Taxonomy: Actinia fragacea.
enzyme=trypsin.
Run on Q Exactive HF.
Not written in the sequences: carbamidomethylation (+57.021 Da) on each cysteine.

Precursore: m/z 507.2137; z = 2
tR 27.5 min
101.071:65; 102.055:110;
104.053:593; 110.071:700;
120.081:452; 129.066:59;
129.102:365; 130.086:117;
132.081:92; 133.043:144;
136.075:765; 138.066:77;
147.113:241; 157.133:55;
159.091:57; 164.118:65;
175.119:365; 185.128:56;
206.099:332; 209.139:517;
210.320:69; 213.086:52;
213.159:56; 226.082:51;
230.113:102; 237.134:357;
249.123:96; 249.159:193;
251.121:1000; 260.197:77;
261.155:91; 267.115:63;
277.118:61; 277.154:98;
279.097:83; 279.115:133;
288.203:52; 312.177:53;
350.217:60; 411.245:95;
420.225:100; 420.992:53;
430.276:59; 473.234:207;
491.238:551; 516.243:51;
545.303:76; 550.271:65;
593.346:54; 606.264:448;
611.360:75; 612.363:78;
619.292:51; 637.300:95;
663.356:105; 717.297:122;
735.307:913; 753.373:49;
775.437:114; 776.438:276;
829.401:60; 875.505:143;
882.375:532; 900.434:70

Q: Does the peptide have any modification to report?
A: No, none.

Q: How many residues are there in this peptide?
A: 8 residues long.

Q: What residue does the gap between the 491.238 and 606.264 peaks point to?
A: A difference of 115.026 is observed; it matches aspartate (D), residue mass 115.027.

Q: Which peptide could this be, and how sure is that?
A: MFEDGQMR - 99%

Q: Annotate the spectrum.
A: a2+ = 251.121, y6+ = 735.307, imm(M) = 104.053, y4+ = 491.238, y7+ = 882.375, imm(F) = 120.081, y5+ = 606.264, y1+ = 175.119, b2+ = 279.115, y6-H2O+ = 717.297, imm(E) = 102.055, internal-FE-CO = 249.123, imm(Q) = 101.071, internal-FE = 277.118